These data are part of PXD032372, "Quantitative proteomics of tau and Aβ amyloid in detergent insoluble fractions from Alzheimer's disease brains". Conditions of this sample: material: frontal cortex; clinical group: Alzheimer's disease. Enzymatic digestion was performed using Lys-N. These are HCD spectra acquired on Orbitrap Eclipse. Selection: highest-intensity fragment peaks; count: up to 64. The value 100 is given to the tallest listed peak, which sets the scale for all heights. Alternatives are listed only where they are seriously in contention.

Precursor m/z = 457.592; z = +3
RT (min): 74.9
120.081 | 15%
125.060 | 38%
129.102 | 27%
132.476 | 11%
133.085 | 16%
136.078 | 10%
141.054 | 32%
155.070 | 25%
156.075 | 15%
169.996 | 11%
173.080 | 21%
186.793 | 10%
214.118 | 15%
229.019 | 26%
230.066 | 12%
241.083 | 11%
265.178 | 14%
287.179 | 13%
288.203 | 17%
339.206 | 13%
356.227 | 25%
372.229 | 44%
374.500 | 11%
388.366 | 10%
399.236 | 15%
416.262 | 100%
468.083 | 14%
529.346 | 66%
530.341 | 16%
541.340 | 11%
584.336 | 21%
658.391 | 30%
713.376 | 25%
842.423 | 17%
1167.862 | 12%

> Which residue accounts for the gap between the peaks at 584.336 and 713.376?
Measured gap 129.040 versus residue mass 129.043: a match to glutamate (E).

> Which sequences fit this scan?
KNLLDEELQRL
Probability: 0.99

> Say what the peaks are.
{"y4(2+)": 265.178, "y2": 288.203, "b3-NH3": 339.206, "b3": 356.227, "y3-NH3": 399.236, "y3": 416.262, "y4": 529.346, "b5": 584.336, "y5": 658.391, "b6": 713.376, "b7": 842.423}